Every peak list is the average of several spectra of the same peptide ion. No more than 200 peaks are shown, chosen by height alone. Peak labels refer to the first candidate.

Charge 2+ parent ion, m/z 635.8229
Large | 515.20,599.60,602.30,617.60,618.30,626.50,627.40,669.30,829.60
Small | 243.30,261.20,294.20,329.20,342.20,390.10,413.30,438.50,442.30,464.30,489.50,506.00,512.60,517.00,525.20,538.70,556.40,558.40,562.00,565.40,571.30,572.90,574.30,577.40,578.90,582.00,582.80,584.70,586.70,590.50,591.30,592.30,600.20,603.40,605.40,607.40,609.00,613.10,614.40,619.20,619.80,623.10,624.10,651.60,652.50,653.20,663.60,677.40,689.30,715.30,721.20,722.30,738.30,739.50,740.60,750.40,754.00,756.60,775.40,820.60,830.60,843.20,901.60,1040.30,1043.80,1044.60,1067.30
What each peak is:
y(4): 515.20
y(5) +S: 602.30
y(6) +I: 715.30
y(7) +N: 829.60
b(4): 442.30
b(5) +N: 556.40
b(6) +I: 669.30
b(7)-H2O: 738.30
b(7)-NH3: 739.50
precursor-H2O^2+: 626.50
y(5) isotope: 603.40
y(7) isotope: 830.60
Ranked matches:
1) LNDVNISPNER, 99%
Formula: C52H87N17O20
Matched intensity: 36%
Taxon: Schizosaccharomyces pombe

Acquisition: Derived from Schizosaccharomyces pombe. These are CID spectra. Fragments were measured at unit resolution, so match them within 0.5 m/z.